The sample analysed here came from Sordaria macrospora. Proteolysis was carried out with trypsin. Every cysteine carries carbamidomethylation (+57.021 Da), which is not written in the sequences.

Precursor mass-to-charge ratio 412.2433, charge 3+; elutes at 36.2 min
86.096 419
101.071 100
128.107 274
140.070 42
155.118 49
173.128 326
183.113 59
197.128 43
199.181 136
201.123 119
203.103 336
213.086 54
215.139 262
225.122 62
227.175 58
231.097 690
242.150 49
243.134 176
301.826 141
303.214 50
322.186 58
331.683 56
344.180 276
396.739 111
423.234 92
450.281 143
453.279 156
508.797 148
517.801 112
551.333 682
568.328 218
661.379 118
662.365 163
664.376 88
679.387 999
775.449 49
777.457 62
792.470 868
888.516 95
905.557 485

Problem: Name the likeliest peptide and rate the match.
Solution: VTELLQTFRK
Estimated confidence: high
Other candidates: -

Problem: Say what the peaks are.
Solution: {"imm. L/I": 86.096, "imm. Q": 101.071, "a2": 173.128, "b2-H2O": 183.113, "internal LL-CO": 199.181, "b2": 201.123, "internal TE-CO": 203.103, "internal TE-H2O": 213.086, "internal EL-CO": 215.139, "internal EL-H2O": 225.122, "internal LL": 227.175, "internal TE": 231.097, "internal LQ": 242.150, "internal EL": 243.134, "y2": 303.214, "y5-NH3++": 331.683, "internal TEL": 344.180, "y6++": 396.739, "y3": 450.281, "y7++": 453.279, "y8-H2O++": 508.797, "y8++": 517.801, "y4": 551.333, "y9++": 568.328, "y5-H2O": 661.379, "y5-NH3": 662.365, "y5": 679.387, "y6-NH3": 775.449, "y6": 792.470, "y7": 905.557}

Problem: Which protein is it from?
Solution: Protein transport protein SEC24 (SMACR_03493, A0A8S8ZGI0), residues 712 to 721.

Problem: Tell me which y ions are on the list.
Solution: y2, y3, y4, y5, y6, y7, y8 and y9.